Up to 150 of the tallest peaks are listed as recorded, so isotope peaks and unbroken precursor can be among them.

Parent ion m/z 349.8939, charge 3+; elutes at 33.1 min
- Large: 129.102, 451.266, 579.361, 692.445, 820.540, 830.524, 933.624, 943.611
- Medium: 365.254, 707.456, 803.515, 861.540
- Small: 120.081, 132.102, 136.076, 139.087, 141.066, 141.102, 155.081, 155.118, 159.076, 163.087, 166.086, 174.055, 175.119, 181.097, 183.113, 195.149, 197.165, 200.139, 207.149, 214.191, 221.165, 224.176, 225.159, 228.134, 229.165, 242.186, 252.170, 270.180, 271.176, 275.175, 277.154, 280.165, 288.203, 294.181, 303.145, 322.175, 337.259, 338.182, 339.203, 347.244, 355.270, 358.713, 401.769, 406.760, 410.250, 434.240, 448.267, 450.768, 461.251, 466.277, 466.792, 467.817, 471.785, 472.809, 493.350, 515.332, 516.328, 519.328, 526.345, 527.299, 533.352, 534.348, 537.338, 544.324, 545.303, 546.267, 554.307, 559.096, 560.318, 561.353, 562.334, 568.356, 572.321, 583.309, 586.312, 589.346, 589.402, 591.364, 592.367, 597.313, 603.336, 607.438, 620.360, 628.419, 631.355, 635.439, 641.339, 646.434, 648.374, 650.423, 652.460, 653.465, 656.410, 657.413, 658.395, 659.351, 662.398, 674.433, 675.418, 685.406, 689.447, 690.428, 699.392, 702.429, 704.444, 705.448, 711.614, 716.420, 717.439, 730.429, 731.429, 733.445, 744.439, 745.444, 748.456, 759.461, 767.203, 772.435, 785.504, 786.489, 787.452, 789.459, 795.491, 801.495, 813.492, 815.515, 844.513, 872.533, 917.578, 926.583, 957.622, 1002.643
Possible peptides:
- NLKLKYRL (95%)
Mods: none | Theoretical neutral mass: 1046.6600 Da | Precursor mass error: -0.2 ppm | Bond coverage: 7 of 7 | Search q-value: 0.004 | Neutral mass: 1046.660 Da | Order not shown by the fragments: none
Peak assignments: 132.102 y1, 136.076 imm. Y, 200.139 a2, 214.191 LK-CO internal, 228.134 b2, 242.186 LK internal, 271.176 y2-NH3, 288.203 y2, 339.203 b3-NH3, 355.270 LKL internal, 434.240 y3-NH3, 448.267 KYR internal, 451.266 y3, 561.353 y4-H2O, 562.334 y4-NH3, 579.361 y4, 675.418 y5-NH3, 692.445 y5, 803.515 y6-NH3, 820.540 y6, 933.624 y7

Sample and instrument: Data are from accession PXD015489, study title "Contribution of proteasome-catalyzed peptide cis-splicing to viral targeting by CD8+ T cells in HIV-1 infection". organism=Homo sapiens. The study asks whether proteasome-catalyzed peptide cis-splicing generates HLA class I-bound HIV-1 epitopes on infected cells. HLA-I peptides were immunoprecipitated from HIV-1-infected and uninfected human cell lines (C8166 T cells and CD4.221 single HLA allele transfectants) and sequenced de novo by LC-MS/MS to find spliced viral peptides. Recorded for this sample: strain: C8166; material: T cell line cells; treatment: uninfected; extract: HLA class I-bound peptides (W6/32 immunoprecipitation). Prep note: protease digestion skipped. Mass spectrometer: Orbitrap Fusion Lumos.